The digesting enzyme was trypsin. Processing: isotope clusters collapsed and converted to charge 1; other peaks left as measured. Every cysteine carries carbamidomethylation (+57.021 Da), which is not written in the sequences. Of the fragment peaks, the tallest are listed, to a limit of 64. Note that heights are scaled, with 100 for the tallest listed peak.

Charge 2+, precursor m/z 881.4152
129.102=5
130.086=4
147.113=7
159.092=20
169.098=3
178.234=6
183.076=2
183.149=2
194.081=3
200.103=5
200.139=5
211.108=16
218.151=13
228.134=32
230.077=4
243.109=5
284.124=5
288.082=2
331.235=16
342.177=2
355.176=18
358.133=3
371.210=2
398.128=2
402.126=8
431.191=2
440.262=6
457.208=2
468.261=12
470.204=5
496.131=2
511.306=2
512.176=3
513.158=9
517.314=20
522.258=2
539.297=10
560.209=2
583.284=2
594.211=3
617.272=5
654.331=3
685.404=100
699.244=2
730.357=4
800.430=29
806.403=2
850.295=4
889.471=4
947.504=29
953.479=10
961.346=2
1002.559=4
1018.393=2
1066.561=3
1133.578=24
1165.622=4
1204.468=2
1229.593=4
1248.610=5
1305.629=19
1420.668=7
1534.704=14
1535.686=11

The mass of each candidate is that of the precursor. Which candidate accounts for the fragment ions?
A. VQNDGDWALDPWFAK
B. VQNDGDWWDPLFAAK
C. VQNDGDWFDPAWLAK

Answer: C, VQNDGDWFDPAWLAK. The b and y ion matches total 11 for A, 11 for B and 15 for C.

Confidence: firm, 99%
Labelled peaks:
y1	147.11
y2	218.15
y3	331.24
y4	517.31
y6	685.40
y7	800.43
y8	947.50
y9	1133.58
y10	1248.61
y11	1305.63
y12	1420.67
y13	1534.70
b2	228.13
b3	342.18
b4	457.21
y1-H2O	129.10
y1-NH3	130.09
b2-NH3	211.11
a2	200.14
PA internal	169.10
ND internal	230.08
QN internal	243.11
DPA internal	284.12
DGD internal	288.08
PAW internal	355.18
AWL internal	371.21
NDGD internal	402.13
FDPA internal	431.19
PAWL internal	468.26
DPAW internal	470.20
PAWLA internal	539.30
imm. W	159.09